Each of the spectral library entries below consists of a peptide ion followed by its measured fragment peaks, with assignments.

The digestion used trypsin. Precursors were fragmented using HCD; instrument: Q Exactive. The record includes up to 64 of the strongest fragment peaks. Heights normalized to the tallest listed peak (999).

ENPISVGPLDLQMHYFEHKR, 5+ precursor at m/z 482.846
<pre>
	175.119: 424 y1
	181.060: 159
	183.112: 98 internal-IS-H2O
	183.149: 859 internal-PI-CO
	187.107: 106 internal-SV
	201.123: 617 internal-IS
	203.121: 469
	204.615: 140
	209.055: 116
	211.144: 281 internal-PI
	220.640: 117 y3++
	226.082: 292 b2-H2O
	229.118: 243 internal-LD
	231.115: 106
	235.107: 134
	242.149: 122 internal-LQ
	244.092: 383 b2
	269.106: 160 internal-MH
	280.165: 710 internal-PIS-H2O
	283.143: 102
	298.176: 450 internal-PIS
	303.214: 155 y2
	323.134: 162 b3-H2O
	326.170: 219 internal-PLD
	341.145: 117 b3
	357.176: 180 internal-DLQ
	383.192: 109 internal-GPLD
	408.223: 149
	426.234: 99 a4
	429.218: 350
	429.469: 304
	436.218: 121 b4-H2O
	440.272: 321 y3
	454.229: 141 b4
	454.265: 176 internal-PISVG
	488.215: 95 internal-DLQM
	501.909: 141 y11+++
	505.241: 141
	506.220: 103
	508.756: 424 y7++
	523.251: 405 b5-H2O
	539.939: 118
	541.261: 282 b5
	549.325: 100
	569.315: 242 y4
	571.955: 310 y13+++
	574.276: 364 y8++
	592.841: 134
	629.300: 203 y9-H2O++
	629.794: 413 y9-NH3++
	638.305: 239 y9++
	694.847: 512 y10++
	716.382: 542 y5
	733.354: 277
	734.357: 309
	743.849: 105 y11-NH3++
	752.360: 999 y11++
	808.902: 533 y12++
	809.403: 635 y12++ isotope
	833.427: 118
	879.445: 680 y6
	886.439: 111
	1016.504: 474 y7
	1147.545: 225 y8
</pre>
Certainty: confident

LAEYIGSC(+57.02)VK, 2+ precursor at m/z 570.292
<pre>
	84.045: 74 imm. E-H2O
	84.081: 130 imm. K-NH3
	86.097: 999 imm. L/I
	91.926: 48
	101.071: 45
	102.055: 76 imm. E
	110.071: 350
	120.081: 32
	129.102: 244 y1-H2O
	130.086: 102 y1-NH3
	133.043: 22 imm. C(cam)
	136.075: 101 imm. Y
	147.113: 177 y1
	157.133: 432 a2
	167.093: 32
	173.092: 33 internal-AE-CO
	185.128: 458 b2
	193.097: 13
	195.087: 174
	201.087: 69 internal-AE
	240.134: 39 internal-IGS-H2O
	242.150: 35
	246.181: 53 y2
	247.107: 48
	249.159: 32
	257.160: 65
	258.145: 133 internal-IGS
	265.118: 67 internal-EY-CO
	275.171: 51
	276.145: 65
	287.080: 29 internal-GSC(+57.02)-H2O
	293.112: 58 internal-EY
	294.155: 56
	294.181: 20
	305.091: 58 internal-GSC(+57.02)
	313.149: 53
	314.170: 154 b3
	363.177: 25
	364.149: 42 internal-AEY
	367.203: 27
	388.255: 47
	404.159: 30 internal-GSC(+57.02)V
	406.213: 59 y3
	440.249: 21
	449.239: 23 a4
	477.233: 38 b4
	493.244: 63 y4
	494.274: 21
	550.265: 348 y5
	565.308: 27
	626.361: 21
	634.331: 42
	652.344: 38
	663.348: 208 y6
	733.399: 65
	751.409: 60
	826.412: 171 y7
	845.505: 36
	864.494: 20
	865.496: 21
	937.439: 34 y8-H2O
	955.453: 139 y8
	1001.591: 27
	1026.490: 71 y9
</pre>
Certainty: confident

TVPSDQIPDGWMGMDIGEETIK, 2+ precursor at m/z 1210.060
<pre>
	173.128: 79 a2
	175.119: 35
	185.092: 91
	186.640: 34
	197.128: 34
	201.123: 46 b2
	213.087: 38
	214.154: 28
	226.119: 42
	242.149: 37
	244.092: 76
	260.196: 30 y2
	270.108: 38 internal-PDG
	282.108: 89 internal-PSD-H2O
	300.118: 283 internal-PSD
	300.154: 29 internal-IGE
	316.165: 41
	317.145: 202
	331.124: 57 internal-SDQ
	341.108: 30
	357.176: 39 internal-DQI
	361.244: 41 y3
	400.182: 129
	410.164: 51
	428.176: 804 internal-PSDQ
	445.203: 44
	456.186: 38 internal-PDGW
	490.286: 62 y4
	496.239: 32
	511.211: 41
	513.266: 280
	523.250: 64
	524.231: 52
	541.261: 430 internal-PSDQI
	610.282: 57 b6-H2O
	624.297: 80
	628.294: 36 b6
	676.350: 135 y6
	723.366: 91 b7-H2O
	741.376: 45 b7
	789.434: 183 y7
	840.377: 43
	890.317: 91
	904.461: 92 y8
	1003.393: 36
	1063.018: 68
	1092.524: 131 y10
	1110.504: 65
	1189.457: 31
	1223.564: 95 y11
	1233.646: 108
	1318.506: 31
	1466.665: 128 y13
	1467.666: 162 y13 isotope
	1532.637: 29
	1533.636: 31
	1582.685: 38
	1660.726: 61 y15-H2O
	1661.738: 85 y15-H2O isotope
	1678.743: 629 y15
	1679.742: 999 y15 isotope
	1681.831: 29
	1791.822: 32 y16
	1792.823: 58 y16 isotope
</pre>
Certainty: confident

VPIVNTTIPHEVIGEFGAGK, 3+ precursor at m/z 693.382
<pre>
	147.113: 88 y1
	169.133: 320 a2
	181.097: 173
	183.149: 942 internal-PI-CO
	185.165: 96
	186.123: 96 y2-H2O
	187.144: 80
	197.128: 532 b2
	199.108: 107
	204.134: 251 y2
	207.124: 126 internal-PH-CO
	211.144: 606 internal-PI
	214.119: 116 internal-VN
	216.098: 158 internal-NT
	235.119: 391 internal-PH
	275.171: 104 y3
	281.124: 90
	294.181: 87
	297.155: 64
	299.135: 208 internal-NTT-H2O
	310.212: 400 b3
	317.146: 61 internal-NTT
	332.192: 213 y4
	351.202: 95
	364.161: 178 internal-PHE
	380.193: 92
	398.203: 203
	409.281: 102 b4
	412.219: 175
	416.214: 78 internal-VNTT
	424.255: 76 internal-PIVN
	463.229: 139 internal-PHEV
	479.261: 227 y5
	487.277: 61
	493.277: 88
	511.288: 157
	529.299: 62
	551.798: 120
	572.293: 140 y11++
	576.314: 95 internal-PHEVI
	601.332: 151 b11++
	608.345: 74
	620.820: 526 y12++
	660.358: 180 y19+++
	660.692: 304 y19+++ isotope
	665.325: 390 y7
	721.426: 65
	762.376: 97
	778.409: 420 y8
	835.430: 127 y16++
	835.932: 161 y16++ isotope
	838.500: 66 b8
	877.477: 304 y9
	884.964: 233 y17++
	885.465: 362 y17++ isotope
	902.509: 208
	903.512: 550
	909.446: 72
	941.510: 86 y18++
	942.007: 119 y18++ isotope
	1006.521: 288 y10
	1037.504: 91
	1143.578: 123 y11
	1240.633: 999 y12
</pre>
Certainty: confident

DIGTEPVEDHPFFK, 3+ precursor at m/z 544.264
<pre>
	113.071: 16
	115.087: 21
	120.081: 54 imm. F
	129.102: 102 y1-H2O
	130.065: 58
	130.086: 58 y1-NH3
	131.082: 34 internal-GT-CO
	133.061: 19
	136.076: 128
	141.066: 103 internal-GT-H2O
	141.102: 74
	147.113: 103 y1
	155.082: 45
	156.102: 82
	159.077: 42 internal-GT
	159.092: 22
	169.133: 98 internal-PV-CO
	173.092: 20
	175.119: 27
	183.077: 27
	183.113: 58
	184.097: 18
	185.165: 17
	197.128: 69 internal-PV
	201.123: 999 a2
	203.102: 17
	209.092: 16 internal-EP-H2O
	215.139: 30
	226.119: 47
	227.102: 20 internal-EP
	228.134: 19
	229.118: 111 b2
	242.113: 42
	243.134: 19
	243.146: 16
	245.129: 35 internal-PF
	251.103: 29
	262.140: 34
	270.108: 84
	276.171: 18 y2-H2O
	294.181: 78 y2
	298.103: 21
	326.171: 20 internal-EPV
	379.714: 47
	382.137: 20 internal-EDH
	441.199: 32 internal-PVED
	441.248: 29 y3
	538.303: 156 y4
	548.284: 16
	558.279: 212 y9++
	578.256: 62 internal-PVEDH
	589.370: 17
	613.798: 60 y10-H2O++
	650.362: 24
	657.353: 36
	673.331: 26 y11++
	675.363: 37 y5
	689.289: 16
	790.387: 37 y6
	901.420: 28 y7-H2O
	919.432: 102 y7
	969.443: 27
	1018.498: 62 y8
	1115.552: 152 y9
</pre>
Certainty: confident